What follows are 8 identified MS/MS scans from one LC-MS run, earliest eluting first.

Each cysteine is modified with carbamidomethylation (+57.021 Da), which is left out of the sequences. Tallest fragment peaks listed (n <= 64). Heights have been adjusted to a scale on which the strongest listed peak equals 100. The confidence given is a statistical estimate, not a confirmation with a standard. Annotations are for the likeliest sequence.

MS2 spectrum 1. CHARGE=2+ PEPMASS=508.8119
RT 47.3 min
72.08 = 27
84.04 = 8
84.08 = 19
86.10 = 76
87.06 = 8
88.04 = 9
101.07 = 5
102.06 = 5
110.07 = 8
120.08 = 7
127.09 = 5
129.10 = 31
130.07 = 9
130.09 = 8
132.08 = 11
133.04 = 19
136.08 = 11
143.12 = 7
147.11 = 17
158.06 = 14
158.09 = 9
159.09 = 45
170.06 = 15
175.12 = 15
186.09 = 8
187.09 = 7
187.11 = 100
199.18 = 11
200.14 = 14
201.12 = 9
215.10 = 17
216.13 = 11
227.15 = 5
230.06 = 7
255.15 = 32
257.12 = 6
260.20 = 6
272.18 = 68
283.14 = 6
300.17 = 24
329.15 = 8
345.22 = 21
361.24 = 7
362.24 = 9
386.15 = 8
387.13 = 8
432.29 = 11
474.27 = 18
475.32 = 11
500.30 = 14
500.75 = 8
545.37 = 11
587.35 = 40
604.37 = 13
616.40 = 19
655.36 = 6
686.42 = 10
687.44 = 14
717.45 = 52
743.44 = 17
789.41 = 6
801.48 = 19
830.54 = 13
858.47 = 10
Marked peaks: [(86.10, "imm(L/I)"), (272.18, "a2+"), (717.45, "y6+"), (159.09, "imm(W)"), (129.10, "y1-H2O+"), (300.17, "b2+"), (84.08, "imm(K-NH3)"), (147.11, "y1+"), (500.30, "p-NH3++"), (604.37, "y5+"), (830.54, "y7+"), (475.32, "y4+"), (362.24, "y3+"), (84.04, "imm(E-H2O)"), (130.09, "y1-NH3+"), (102.06, "imm(E)")]
Candidate peptides:
1) WLLELSKK | confident, 99%
Neutral mass: 1015.609 Da

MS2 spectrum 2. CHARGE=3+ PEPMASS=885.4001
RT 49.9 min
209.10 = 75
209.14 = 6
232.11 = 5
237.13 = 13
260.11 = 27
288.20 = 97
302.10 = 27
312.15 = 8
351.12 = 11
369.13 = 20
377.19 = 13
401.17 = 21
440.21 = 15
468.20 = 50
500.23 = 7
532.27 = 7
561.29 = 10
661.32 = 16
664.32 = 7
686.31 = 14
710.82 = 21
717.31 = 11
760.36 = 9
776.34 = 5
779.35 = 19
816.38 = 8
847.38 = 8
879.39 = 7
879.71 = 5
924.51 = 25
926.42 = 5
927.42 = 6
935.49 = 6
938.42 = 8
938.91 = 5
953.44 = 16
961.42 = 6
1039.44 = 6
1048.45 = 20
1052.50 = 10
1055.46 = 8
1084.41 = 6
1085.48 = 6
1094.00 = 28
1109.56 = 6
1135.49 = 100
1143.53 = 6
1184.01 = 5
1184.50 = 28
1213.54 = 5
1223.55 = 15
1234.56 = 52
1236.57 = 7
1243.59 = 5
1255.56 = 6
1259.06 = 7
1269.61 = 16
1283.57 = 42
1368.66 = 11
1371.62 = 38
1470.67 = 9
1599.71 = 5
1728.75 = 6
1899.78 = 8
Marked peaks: [(1135.49, "y10+"), (288.20, "y2+"), (209.10, "b2+"), (1234.56, "y11+"), (468.20, "b4+"), (1283.57, "b11+"), (1371.62, "y12+"), (1094.00, "y19++"), (1184.50, "b10+"), (710.82, "b12++"), (1048.45, "y9+"), (369.13, "b3+"), (779.35, "b7+"), (661.32, "y5+"), (440.21, "a4+"), (1223.55, "y21++"), (686.31, "y12++"), (237.13, "int VH"), (351.12, "b3-H2O+"), (717.31, "int PVDFEE"), (760.36, "b13++"), (1470.67, "y13+"), (847.38, "y7+"), (938.42, "y16++"), (1055.46, "b9+"), (312.15, "int PVD"), (1259.06, "y22++"), (664.32, "b6+"), (532.27, "y4+"), (879.39, "p-H2O+++"), (1085.48, "y19-NH3++"), (1143.53, "y20++"), (961.42, "y8+"), (927.42, "b8+ isotope"), (209.14, "int VH-CO"), (926.42, "b8+"), (879.71, "p-NH3+++"), (776.34, "y6+"), (1599.71, "y14+")]
Candidate peptides:
1) HACVPVDFEEVHVSSNADEEDIR | confident, 99%
Neutral mass: 2653.178 Da

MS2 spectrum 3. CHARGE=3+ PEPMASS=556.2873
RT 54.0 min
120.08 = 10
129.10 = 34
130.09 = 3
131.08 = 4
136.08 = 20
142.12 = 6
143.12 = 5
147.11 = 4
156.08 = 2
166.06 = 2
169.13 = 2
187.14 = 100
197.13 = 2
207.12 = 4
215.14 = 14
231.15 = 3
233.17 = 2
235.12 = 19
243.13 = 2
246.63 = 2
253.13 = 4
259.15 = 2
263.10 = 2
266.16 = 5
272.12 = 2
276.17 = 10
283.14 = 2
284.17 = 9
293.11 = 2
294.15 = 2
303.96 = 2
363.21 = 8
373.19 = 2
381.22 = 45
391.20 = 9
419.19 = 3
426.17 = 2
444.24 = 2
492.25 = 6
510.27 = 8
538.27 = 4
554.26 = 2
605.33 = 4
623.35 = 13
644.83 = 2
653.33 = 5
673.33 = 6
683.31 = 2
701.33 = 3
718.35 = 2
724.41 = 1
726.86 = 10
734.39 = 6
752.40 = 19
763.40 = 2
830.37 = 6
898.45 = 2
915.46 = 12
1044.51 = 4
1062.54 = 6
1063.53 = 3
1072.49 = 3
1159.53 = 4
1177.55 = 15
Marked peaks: [(187.14, "a2+"), (381.22, "y3+"), (129.10, "y1-H2O+"), (136.08, "imm(Y)"), (752.40, "b6+"), (235.12, "int PH"), (1177.55, "y9+"), (215.14, "b2+"), (623.35, "y5+"), (915.46, "b7+"), (726.86, "y11++"), (276.17, "int FK"), (120.08, "imm(F)"), (284.17, "y2+"), (391.20, "int FKD"), (363.21, "y3-H2O+"), (510.27, "y4+"), (734.39, "b6-H2O+"), (1062.54, "y8+"), (492.25, "y4-H2O+"), (266.16, "y2-H2O+"), (653.33, "y10++"), (1159.53, "y9-H2O+"), (538.27, "int FKDF"), (147.11, "y1+"), (1044.51, "b8+"), (605.33, "b5+"), (207.12, "int PH-CO"), (130.09, "y1-NH3+"), (197.13, "b2-H2O+"), (554.26, "int KDFY"), (246.63, "y4-H2O++"), (243.13, "int EL"), (293.11, "int YE"), (426.17, "int DFY"), (263.10, "int DF"), (718.35, "y11-NH3++"), (724.41, "a6+")]
Candidate peptides:
1) TIFKDFYELEPHK | confident, 99%
Neutral mass: 1665.840 Da

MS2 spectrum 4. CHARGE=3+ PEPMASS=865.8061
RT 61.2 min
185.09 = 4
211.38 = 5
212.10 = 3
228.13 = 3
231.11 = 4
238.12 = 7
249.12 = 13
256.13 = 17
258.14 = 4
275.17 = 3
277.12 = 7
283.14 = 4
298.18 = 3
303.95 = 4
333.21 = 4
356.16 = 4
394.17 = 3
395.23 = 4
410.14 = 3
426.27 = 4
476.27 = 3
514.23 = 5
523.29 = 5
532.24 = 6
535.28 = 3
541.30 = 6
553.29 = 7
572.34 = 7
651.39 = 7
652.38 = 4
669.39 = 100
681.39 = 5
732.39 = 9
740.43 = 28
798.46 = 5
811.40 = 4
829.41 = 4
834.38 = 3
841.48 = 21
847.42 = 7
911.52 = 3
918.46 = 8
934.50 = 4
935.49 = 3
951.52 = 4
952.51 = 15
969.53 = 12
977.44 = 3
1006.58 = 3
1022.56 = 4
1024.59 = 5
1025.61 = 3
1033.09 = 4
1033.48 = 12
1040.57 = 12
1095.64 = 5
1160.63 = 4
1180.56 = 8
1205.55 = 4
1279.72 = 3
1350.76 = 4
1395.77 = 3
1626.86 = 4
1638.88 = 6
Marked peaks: [(669.39, "y6+"), (740.43, "y7+"), (841.48, "y8+"), (256.13, "int PAS"), (952.51, "y9-NH3+"), (249.12, "a2+"), (1040.57, "y10+"), (969.53, "y9+"), (572.34, "y5+"), (553.29, "int PASPSI"), (277.12, "b2+"), (651.39, "y6-H2O+"), (238.12, "int PAS-H2O"), (532.24, "b5+"), (514.23, "b5-H2O+"), (523.29, "int PPSLQ"), (1022.56, "y10-H2O+"), (829.41, "b8+"), (951.52, "y9-H2O+"), (356.16, "b3-H2O+"), (395.23, "int PPSL"), (1626.86, "b16+"), (258.14, "y2-NH3+"), (811.40, "b8-H2O+"), (426.27, "int PSIK"), (185.09, "int SP"), (476.27, "y9-H2O++"), (275.17, "y2+"), (298.18, "int PSI")]
Candidate peptides:
1) EFPASPSIKPVTTSLAQTAPPSLQK | probable, 90%
Neutral mass: 2594.396 Da
Apparently also in the isolation window: AAFDM(ox)FDADGGGDISVK (2+, m/z 866.38): y3+ 333.21, y8+ 732.39, y9+ 847.42, y11+ 1033.48

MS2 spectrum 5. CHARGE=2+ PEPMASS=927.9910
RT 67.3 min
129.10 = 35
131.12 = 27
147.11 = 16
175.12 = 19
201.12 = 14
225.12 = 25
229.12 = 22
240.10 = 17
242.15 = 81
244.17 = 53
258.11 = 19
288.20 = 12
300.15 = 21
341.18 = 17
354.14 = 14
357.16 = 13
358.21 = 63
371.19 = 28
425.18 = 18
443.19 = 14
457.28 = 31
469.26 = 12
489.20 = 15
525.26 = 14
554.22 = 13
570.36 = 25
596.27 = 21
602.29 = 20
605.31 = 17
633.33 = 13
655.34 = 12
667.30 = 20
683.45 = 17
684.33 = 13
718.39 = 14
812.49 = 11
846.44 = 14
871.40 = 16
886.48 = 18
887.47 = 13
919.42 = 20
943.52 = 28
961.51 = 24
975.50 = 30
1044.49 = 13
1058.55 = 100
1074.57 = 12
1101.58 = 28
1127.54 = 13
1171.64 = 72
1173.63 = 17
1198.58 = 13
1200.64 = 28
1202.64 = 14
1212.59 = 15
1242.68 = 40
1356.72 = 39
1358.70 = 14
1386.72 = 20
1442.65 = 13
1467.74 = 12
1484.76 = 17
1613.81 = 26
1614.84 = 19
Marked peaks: [(1058.55, "y9+"), (242.15, "b2+"), (1171.64, "y10+"), (358.21, "y3+"), (244.17, "y2+"), (1242.68, "y11+"), (1356.72, "y12+"), (129.10, "y1-H2O+"), (457.28, "y4+"), (943.52, "y8+"), (371.19, "b3+"), (1613.81, "y14+"), (570.36, "y5+"), (225.12, "b2-NH3+"), (229.12, "int ID"), (300.15, "int AID"), (596.27, "b5-NH3+"), (667.30, "b6-NH3+"), (683.45, "y6+"), (341.18, "y3-NH3+"), (1484.76, "y13+"), (147.11, "y1+"), (489.20, "int IDME"), (201.12, "int ID-CO"), (443.19, "int EQNA"), (684.33, "b6+"), (812.49, "y7+")]
Candidate peptides:
1) LQEQNAIDMEIIVNPK | probable, 90%
Neutral mass: 1853.967 Da

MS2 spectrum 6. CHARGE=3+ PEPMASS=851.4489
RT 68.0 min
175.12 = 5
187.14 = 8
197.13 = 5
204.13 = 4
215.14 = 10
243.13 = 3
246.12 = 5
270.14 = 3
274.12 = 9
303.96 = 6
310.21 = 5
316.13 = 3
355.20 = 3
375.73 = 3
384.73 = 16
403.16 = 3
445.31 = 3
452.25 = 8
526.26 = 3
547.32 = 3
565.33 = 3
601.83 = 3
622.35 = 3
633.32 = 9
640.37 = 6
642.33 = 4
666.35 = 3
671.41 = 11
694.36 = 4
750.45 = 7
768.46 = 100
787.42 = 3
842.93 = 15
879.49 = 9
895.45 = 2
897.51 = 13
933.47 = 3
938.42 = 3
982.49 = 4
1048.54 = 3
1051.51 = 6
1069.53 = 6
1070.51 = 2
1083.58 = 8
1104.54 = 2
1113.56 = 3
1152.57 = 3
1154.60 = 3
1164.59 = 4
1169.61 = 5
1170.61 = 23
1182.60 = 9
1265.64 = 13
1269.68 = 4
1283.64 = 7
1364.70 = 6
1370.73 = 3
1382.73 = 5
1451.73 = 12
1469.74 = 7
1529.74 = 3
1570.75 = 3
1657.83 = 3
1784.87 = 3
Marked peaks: [(768.46, "y7+"), (1170.61, "y10+"), (384.73, "y7++"), (1265.64, "b12-H2O+"), (897.51, "y8+"), (1451.73, "b14-H2O+"), (671.41, "y6+"), (215.14, "b2+"), (1182.60, "b11+"), (879.49, "y8-H2O+"), (274.12, "int SW"), (633.32, "b12-H2O++"), (452.25, "int PPEK"), (1083.58, "y9+"), (187.14, "a2+"), (750.45, "y7-H2O+"), (1469.74, "b14+"), (1283.64, "b12+"), (1069.53, "b10+"), (1364.70, "b13-H2O+"), (1051.51, "b10-H2O+"), (197.13, "b2-H2O+"), (1169.61, "y21++"), (310.21, "b3-H2O+"), (1382.73, "b13+"), (246.12, "int SW-CO"), (204.13, "y2+"), (1164.59, "b11-H2O+"), (982.49, "b9+"), (1269.68, "y11+"), (642.33, "b12++"), (1784.87, "b16+"), (526.26, "b10-H2O++"), (243.13, "int LE"), (375.73, "y7-H2O++"), (445.31, "y4+"), (565.33, "int PPEKL"), (403.16, "int SWE"), (355.20, "int PEK"), (1048.54, "y19++"), (316.13, "int WE"), (1370.73, "y12+"), (1154.60, "a11+"), (895.45, "b8+"), (1104.54, "y20-NH3++")]
Candidate peptides:
1) LTLEDVSHSSLTVSWEPPEKLGK | confident, 99%
Neutral mass: 2551.325 Da

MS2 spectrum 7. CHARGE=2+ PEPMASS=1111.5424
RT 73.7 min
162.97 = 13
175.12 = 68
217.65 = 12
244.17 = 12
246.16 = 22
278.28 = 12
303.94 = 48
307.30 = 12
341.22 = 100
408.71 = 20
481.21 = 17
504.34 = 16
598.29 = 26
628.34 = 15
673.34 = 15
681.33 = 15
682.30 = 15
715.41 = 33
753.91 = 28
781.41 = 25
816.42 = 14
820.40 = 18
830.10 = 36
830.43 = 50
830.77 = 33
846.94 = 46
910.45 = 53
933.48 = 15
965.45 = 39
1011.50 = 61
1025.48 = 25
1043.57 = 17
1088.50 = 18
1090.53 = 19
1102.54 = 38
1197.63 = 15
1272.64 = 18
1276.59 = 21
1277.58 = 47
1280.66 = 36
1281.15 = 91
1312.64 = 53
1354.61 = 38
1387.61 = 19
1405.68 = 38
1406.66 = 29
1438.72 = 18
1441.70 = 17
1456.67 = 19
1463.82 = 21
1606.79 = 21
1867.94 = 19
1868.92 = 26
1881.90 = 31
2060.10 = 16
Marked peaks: [(175.12, "y1+"), (1011.50, "y17++"), (1312.64, "b12+"), (910.45, "y7+"), (846.94, "y14++"), (1102.54, "p-H2O++"), (1280.66, "y10+"), (753.91, "y12++"), (781.41, "y6+"), (1025.48, "y8+"), (1441.70, "b13+"), (1197.63, "b11+")]
Candidate peptides:
1) AEAEEGELLVRDEFSVLCR | probable, 90%
Neutral mass: 2221.070 Da

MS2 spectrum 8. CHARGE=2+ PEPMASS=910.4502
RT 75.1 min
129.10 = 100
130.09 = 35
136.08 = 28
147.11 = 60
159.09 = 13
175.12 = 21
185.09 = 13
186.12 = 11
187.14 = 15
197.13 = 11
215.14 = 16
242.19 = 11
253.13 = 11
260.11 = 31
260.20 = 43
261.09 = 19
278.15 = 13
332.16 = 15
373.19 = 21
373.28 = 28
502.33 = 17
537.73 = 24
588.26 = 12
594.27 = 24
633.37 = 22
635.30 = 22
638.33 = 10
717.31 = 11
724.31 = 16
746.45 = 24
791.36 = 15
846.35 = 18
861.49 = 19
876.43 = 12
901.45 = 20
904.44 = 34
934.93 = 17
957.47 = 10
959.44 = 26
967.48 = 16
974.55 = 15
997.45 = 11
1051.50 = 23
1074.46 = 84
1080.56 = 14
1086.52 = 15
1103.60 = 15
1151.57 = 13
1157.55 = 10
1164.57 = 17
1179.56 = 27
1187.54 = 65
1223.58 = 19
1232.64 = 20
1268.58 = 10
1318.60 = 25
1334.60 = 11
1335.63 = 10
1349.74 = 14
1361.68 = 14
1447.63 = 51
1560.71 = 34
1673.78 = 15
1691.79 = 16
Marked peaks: [(129.10, "y1-H2O+"), (1074.46, "b10+"), (1187.54, "b11+"), (147.11, "y1+"), (1447.63, "b13+"), (260.20, "y2+"), (130.09, "y1-NH3+"), (1560.71, "b14+"), (373.28, "y3+"), (959.44, "b9+"), (1318.60, "b12+"), (746.45, "y6+"), (537.73, "b10++"), (594.27, "b11++"), (633.37, "y5+"), (901.45, "p-H2O++"), (1232.64, "y10+"), (261.09, "int ME"), (861.49, "y7+"), (846.35, "b8+"), (502.33, "y4+"), (1691.79, "y15+"), (724.31, "b13++"), (1673.78, "b15+"), (1103.60, "y9+"), (974.55, "y8+"), (1361.68, "y11+"), (588.26, "b6+"), (717.31, "b7+"), (186.12, "b2+"), (242.19, "y2-H2O+")]
Candidate peptides:
1) KGSGEEEEIDIMELLK | confident, 99%
Neutral mass: 1818.886 Da

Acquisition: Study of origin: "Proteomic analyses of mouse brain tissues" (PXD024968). The sample was taken from Mus musculus. Digest: trypsin. The peptide ions were fragmented by HCD; the mass spectrometer was Q Exactive HF.